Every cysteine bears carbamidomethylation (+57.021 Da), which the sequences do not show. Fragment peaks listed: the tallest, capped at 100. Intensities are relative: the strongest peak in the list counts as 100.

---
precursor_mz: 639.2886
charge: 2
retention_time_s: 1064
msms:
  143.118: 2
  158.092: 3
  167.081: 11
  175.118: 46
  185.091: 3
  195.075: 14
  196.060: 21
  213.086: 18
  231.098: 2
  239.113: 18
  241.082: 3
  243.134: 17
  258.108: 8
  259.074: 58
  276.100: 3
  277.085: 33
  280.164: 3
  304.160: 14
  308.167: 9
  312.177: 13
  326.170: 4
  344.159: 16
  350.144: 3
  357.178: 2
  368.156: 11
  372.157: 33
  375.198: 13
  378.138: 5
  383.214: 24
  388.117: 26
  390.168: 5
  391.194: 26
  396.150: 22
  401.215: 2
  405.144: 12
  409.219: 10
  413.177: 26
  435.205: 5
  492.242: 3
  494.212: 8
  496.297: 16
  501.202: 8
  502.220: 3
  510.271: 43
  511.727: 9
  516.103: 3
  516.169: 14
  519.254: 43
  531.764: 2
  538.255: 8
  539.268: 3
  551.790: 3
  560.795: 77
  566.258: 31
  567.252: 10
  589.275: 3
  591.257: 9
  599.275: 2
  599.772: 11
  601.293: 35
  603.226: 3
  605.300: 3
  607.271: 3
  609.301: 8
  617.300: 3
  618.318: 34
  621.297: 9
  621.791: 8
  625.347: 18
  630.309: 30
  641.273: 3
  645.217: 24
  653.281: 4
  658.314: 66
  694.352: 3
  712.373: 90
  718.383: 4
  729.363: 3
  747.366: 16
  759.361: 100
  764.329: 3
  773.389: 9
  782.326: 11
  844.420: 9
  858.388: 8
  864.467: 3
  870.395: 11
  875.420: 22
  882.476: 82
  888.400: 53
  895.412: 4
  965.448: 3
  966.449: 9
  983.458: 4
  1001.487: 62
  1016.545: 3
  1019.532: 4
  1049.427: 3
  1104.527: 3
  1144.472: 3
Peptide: EM(ox)LETGPEAER
Probability: 99%
Not ruled out: none close
Modified residues: oxidation on M2 | Precursor error: +1.7 ppm | Intensity explained: 35% | Measured neutral mass: 1276.563 Da | Order taken from the database: E1-M2, P7-E8
Peak assignments:
- y1, 175.118
- y2, 304.160
- y3, 375.198
- y5, 601.293
- y6, 658.314
- y7, 759.361
- y8, 888.400
- y9, 1001.487
- b2, 277.085
- b3, 390.168
- y1-NH3, 158.092
- y8-H2O, 870.395
- y9-H2O++, 492.242
- b2-CH4SO, 213.086
- b2-H2O, 259.074
- b3-CH4SO, 326.170
- b3-H2O, 372.157
- b4-H2O, 501.202

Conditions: The analysed material came from Homo sapiens. The sample: run type: fraction series; strain: Jurkat; material: cell lysate; extract: ubiquitinated peptides (COFRADIC enrichment); method: Q Exactive. The protein sample was treated with trypsin for digestion. Fragmentation: HCD.